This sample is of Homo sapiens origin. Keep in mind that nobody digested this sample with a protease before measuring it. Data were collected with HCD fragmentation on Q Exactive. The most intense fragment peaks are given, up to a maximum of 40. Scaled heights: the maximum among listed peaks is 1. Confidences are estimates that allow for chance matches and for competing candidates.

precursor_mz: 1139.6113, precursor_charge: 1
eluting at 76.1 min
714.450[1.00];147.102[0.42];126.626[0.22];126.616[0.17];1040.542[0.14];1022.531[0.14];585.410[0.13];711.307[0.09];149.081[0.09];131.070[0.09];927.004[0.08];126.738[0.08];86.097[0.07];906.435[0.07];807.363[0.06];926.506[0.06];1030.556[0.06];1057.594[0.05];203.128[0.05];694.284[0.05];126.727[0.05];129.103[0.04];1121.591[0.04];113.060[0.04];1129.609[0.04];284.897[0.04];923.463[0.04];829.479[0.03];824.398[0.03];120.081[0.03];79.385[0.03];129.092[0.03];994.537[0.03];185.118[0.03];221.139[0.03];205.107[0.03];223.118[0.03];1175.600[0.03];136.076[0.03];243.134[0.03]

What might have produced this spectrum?
FYDERIVVV
How sure: very strong, 99%

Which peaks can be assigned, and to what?
714.450 -> y6, 1022.531 -> b8, 585.410 -> y5, 711.307 -> b5, 86.097 -> imm. L/I, 906.435 -> b7-NH3, 807.363 -> b6-NH3, 694.284 -> b5-NH3, 1121.591 -> parent-H2O, 923.463 -> b7, 829.479 -> y7, 824.398 -> b6, 120.081 -> imm. F, 994.537 -> a8, 136.076 -> imm. Y

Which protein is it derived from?
Disco-interacting protein 2 homolog B (DIP2B, Q9P265), residues 854 to 862.

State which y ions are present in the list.
y5, y6 and y7.

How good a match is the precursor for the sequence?
The error is +1.5 ppm, given a calculated m/z of 1139.6095.

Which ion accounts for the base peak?
m/z 714.450 is y6: the last 6 residues (ERIVVV), charge 1+.